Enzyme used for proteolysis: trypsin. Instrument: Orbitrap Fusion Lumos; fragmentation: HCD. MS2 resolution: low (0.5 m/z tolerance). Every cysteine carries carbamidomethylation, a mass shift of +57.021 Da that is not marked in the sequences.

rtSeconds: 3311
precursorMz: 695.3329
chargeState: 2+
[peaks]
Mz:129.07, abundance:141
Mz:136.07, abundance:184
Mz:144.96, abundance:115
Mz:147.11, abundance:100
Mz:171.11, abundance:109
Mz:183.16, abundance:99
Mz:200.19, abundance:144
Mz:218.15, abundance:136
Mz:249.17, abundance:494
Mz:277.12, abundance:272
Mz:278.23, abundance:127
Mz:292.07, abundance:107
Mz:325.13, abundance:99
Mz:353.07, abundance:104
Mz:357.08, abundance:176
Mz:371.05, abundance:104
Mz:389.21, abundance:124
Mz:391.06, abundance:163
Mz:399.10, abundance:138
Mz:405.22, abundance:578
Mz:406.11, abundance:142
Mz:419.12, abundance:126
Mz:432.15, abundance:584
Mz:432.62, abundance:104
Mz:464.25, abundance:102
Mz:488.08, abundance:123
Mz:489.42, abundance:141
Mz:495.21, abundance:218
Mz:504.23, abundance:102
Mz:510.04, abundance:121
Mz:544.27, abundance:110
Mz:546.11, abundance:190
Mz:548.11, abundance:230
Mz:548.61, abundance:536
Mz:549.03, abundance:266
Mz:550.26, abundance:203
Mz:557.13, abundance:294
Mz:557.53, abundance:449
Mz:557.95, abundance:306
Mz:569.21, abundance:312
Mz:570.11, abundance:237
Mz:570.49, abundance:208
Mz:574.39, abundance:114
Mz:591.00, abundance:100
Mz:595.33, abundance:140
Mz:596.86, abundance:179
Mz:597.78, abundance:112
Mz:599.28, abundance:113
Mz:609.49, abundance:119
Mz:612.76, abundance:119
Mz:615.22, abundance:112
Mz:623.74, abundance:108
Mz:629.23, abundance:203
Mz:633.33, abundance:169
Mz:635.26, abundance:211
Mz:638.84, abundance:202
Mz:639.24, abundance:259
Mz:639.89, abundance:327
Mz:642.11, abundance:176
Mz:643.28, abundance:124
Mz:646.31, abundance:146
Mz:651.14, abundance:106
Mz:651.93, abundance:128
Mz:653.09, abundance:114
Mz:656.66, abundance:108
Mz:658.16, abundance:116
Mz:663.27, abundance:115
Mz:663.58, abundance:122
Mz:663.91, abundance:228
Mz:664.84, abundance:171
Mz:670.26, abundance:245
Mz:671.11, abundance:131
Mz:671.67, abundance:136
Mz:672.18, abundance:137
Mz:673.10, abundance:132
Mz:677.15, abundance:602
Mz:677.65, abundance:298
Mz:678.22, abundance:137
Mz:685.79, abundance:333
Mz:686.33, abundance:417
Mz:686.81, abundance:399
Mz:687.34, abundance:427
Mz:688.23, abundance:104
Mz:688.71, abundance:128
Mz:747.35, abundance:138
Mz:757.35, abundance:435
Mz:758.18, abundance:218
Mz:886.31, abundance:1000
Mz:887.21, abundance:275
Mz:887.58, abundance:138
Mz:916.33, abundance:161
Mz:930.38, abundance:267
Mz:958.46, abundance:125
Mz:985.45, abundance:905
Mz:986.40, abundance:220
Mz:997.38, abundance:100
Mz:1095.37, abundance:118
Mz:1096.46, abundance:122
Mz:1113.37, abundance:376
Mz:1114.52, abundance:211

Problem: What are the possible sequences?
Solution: LYQVESTHPCR
Confidence in the match: near certain

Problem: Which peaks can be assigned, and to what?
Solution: immonium Y (136.07) | a2 (249.17) | b2 (277.12) | b3 (405.22) | b3 13C (406.11) | y3 (432.15) | b4 (504.23) | y9++ (557.53) | y4 (569.21) | b5-H2O (615.22) | b5 (633.33) | y10++ (638.84) | y5 (670.26) | y5 13C (671.11) | parent-H2O++ (686.33) | y6 (757.35) | y6 13C (758.18) | y7 (886.31) | y7 13C (887.21) | b8 (958.46) | y8 (985.45) | y8 13C (986.40) | y9-NH3 (1096.46) | y9 (1113.37) | y9 13C (1114.52)

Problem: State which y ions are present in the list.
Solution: y3, y4, y5, y6, y7, y8, y9 and y10.